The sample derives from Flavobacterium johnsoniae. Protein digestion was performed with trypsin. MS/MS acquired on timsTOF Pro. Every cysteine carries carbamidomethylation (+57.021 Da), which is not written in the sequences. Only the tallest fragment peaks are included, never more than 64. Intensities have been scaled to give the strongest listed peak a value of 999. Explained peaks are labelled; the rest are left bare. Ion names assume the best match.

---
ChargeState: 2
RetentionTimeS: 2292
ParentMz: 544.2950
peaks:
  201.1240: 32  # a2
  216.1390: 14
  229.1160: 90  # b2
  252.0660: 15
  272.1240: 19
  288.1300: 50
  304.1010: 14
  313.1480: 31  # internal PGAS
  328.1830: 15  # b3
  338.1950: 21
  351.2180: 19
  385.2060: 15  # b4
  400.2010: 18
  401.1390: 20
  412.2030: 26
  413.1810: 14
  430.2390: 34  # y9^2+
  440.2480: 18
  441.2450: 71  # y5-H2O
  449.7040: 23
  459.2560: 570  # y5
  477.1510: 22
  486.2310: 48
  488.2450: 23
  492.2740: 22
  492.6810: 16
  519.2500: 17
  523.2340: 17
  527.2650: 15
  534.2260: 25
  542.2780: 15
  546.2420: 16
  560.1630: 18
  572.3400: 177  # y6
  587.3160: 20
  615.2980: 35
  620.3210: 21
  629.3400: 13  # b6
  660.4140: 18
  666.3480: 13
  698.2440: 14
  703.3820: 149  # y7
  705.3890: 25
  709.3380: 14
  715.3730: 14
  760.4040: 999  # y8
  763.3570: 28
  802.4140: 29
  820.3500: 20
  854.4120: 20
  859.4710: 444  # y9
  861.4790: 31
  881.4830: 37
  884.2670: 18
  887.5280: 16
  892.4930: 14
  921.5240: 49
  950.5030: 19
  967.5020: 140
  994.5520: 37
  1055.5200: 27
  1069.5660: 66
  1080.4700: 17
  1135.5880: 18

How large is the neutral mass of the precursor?
The calculation (m/z − 1.00728) × 2 returns 1086.575 Da.

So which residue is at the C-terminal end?
That is lysine (K).

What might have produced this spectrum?
#1 DLVGMIPGASK (confidence 99%)

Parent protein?
Signal recognition particle protein (ffh, A0A1M5KVF0), residues 347 to 357.

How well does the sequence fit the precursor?
The calculated m/z comes out at 544.2944, for an error of +1.0 ppm.

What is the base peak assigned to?
The peak at m/z 760.4040 comes from y8, that is, the last 8 residues (GMIPGASK), charge 1+.

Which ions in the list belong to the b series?
b2, b3, b4 and b6.